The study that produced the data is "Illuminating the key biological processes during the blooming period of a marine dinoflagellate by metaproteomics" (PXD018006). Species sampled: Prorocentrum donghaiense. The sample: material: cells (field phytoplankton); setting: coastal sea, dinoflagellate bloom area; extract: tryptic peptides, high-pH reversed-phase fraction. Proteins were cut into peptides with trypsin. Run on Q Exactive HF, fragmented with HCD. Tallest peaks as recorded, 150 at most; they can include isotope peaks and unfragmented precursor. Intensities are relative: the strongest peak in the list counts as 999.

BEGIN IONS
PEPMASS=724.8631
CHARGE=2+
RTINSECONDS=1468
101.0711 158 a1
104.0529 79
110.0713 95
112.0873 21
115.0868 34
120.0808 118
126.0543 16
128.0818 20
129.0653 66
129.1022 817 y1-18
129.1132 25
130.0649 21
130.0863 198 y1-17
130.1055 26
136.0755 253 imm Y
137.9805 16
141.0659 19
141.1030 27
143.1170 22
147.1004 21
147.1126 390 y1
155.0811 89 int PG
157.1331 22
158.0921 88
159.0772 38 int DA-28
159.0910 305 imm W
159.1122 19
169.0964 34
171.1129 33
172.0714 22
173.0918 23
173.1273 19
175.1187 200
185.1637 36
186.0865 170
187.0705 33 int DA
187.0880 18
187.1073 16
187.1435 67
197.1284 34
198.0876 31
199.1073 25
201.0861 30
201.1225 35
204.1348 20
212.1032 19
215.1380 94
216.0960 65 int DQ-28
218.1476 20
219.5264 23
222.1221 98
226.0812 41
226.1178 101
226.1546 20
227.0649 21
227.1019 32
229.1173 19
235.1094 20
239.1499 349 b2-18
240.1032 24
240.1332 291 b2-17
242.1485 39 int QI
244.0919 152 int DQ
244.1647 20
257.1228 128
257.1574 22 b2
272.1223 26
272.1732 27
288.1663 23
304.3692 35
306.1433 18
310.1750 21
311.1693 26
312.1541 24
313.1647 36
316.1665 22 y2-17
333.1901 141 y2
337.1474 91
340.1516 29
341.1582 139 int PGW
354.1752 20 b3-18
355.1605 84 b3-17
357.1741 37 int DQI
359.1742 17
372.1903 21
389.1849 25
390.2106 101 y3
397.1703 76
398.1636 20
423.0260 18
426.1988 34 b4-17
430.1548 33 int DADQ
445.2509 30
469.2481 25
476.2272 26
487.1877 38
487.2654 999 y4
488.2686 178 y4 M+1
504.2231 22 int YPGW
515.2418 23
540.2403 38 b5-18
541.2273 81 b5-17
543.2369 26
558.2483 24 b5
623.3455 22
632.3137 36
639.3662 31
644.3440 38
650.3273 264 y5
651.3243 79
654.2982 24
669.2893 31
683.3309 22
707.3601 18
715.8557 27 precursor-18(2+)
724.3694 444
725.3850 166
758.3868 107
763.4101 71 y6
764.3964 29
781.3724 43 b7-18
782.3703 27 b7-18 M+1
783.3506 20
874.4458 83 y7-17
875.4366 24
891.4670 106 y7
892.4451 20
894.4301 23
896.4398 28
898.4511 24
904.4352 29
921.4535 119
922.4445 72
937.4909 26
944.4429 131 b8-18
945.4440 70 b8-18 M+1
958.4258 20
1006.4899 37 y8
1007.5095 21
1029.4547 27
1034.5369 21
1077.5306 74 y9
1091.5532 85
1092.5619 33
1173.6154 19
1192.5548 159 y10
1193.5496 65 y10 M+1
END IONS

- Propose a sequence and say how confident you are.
  QKDADQIYPGWK, probability 99%

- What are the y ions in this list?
  y1, y2, y3, y4, y5, y6, y7, y8, y9 and y10.

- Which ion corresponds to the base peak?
  The annotation at m/z 487.2654 is y4, which stands for the last 4 residues (PGWK), charge 1+.